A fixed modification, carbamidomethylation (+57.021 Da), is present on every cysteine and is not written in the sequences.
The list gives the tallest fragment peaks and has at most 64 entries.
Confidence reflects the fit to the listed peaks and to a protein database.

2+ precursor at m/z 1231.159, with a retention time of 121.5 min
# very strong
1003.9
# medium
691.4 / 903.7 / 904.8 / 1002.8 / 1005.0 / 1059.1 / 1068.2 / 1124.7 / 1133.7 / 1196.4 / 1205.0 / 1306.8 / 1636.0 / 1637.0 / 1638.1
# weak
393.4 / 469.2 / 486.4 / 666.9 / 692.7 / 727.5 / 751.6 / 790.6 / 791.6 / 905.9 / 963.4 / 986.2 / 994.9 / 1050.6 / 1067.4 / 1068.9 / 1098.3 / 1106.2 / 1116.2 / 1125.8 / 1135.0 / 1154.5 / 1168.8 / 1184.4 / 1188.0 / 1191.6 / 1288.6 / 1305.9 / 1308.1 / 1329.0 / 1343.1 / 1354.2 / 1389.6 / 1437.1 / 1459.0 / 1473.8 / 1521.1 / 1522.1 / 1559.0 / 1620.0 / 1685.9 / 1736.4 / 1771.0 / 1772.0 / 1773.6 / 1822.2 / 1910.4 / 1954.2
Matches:
#1 DVLQPSSVDSQTAMVLVNAIVFK, high
PTMs: none | Chemical formula: C109H181N27O35S | Theoretical neutral mass: 2460.2934 Da | Cleavages seen: 12 of 22 | From protein: OVA (OVA, A0A2H4Y861) | Position in protein: 160-182
Fragment matches: y3 (393.4), y6 (691.4), b7 (727.5), y7 (790.6), y8 (903.7), y9 (1002.8), y19^2 (1003.9), y10 (1133.7), y11 (1205.0), y12 (1305.9), b15 (1559.0), y15 (1636.0), y15+i (1637.0), b17 (1771.0), b17+i (1772.0), y17 (1822.2)

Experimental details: The specimen is from Gallus gallus. The study asks how the proteome of the hen egg vitelline membrane changes during 28 days of egg storage at 4 °C and at 20 °C. Membranes from freshly laid eggs and from stored eggs were pooled (six pools of four eggs per condition) and analysed by label-free GeLC-MS/MS in technical triplicate. Conditions of this sample: strain: Lohmann Tradition laying hens; material: egg vitelline membrane; time: 28 days storage; treatment: storage at 20 °C. Proteins were subjected to digestion with trypsin. Acquisition instrument: LTQ Orbitrap Velos. Fragment masses are of low resolution, good to about 0.5 m/z.